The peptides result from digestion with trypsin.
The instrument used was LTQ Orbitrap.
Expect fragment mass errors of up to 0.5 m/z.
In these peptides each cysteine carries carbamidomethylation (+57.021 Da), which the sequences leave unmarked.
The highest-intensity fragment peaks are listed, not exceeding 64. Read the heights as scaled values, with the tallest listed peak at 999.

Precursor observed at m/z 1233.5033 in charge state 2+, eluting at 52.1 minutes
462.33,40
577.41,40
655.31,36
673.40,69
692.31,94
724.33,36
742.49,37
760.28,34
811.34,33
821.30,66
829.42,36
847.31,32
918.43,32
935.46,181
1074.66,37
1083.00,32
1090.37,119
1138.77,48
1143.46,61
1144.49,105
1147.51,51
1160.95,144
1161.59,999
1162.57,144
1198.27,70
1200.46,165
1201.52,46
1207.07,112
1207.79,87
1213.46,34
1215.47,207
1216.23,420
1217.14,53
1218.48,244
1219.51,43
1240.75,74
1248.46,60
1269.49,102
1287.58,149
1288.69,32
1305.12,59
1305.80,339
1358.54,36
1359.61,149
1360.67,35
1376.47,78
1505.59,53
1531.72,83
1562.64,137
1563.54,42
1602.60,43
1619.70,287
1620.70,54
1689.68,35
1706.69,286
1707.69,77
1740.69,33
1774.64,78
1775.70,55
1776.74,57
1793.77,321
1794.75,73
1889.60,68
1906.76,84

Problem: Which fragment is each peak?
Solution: 462.33 y4, 577.41 y5, 692.31 y6, 821.30 y7, 935.46 y8, 1161.59 y10, 1248.46 y11, 1376.47 y12, 1505.59 y13, 1562.64 y14, 1619.70 y15, 1706.69 y16, 1793.77 y17, 1906.76 y18, 1083.00 y20(2+), 1147.51 y21(2+), 673.40 b6, 760.28 b7, 847.31 b8, 1090.37 b11, 1218.48 b12, 1305.80 b13, 1531.72 b15, 1774.64 b17, 918.43 y8-NH3, 1143.46 y10-H2O, 1144.49 y10-NH3, 1358.54 y12-H2O, 1359.61 y12-NH3, 1602.60 y15-NH3, 1689.68 y16-NH3, 655.31 b6-H2O, 742.49 b7-H2O, 829.42 b8-H2O, 1200.46 b12-H2O, 1287.58 b13-H2O, 1162.57 y10 13C, 1219.51 b12 13C, 1288.69 b13-H2O 13C, 1360.67 y12-NH3 13C, 1563.54 y14 13C, 1620.70 y15 13C, 1707.69 y16 13C, 1794.75 y17 13C

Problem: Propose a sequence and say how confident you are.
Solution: TAEEELSSGGEQSPENEDDNNSK [0.99]

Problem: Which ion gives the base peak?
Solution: Ion: y10. m/z: 1161.59. Corresponds to the last 10 residues (PENEDDNNSK), charge 1+.

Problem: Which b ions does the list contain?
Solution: b6, b7, b8, b11, b12, b13, b15 and b17.